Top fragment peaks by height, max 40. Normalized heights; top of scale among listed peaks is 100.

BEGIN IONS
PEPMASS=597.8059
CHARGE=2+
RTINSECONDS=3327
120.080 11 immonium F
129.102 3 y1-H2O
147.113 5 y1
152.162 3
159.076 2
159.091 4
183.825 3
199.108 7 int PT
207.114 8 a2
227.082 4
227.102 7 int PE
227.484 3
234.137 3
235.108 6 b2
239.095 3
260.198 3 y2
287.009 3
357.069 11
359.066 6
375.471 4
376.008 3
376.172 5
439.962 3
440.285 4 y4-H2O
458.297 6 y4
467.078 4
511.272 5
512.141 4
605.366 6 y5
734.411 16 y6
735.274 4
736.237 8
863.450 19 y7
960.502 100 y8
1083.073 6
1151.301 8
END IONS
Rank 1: FSPEEFPTLK
ID confidence: 0.99
Runners-up: none close
Modifications: none
Molecular formula: C57H83N11O17
Share of listed intensity explained: 67%
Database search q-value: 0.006
Protein: Protein PRRC2B (PRRC2B, Q5JSZ5)
Protein positions: 167-176
Organism: Homo sapiens

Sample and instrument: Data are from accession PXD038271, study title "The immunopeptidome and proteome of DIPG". The biological source of the sample is Homo sapiens. Prep note: protease digestion skipped.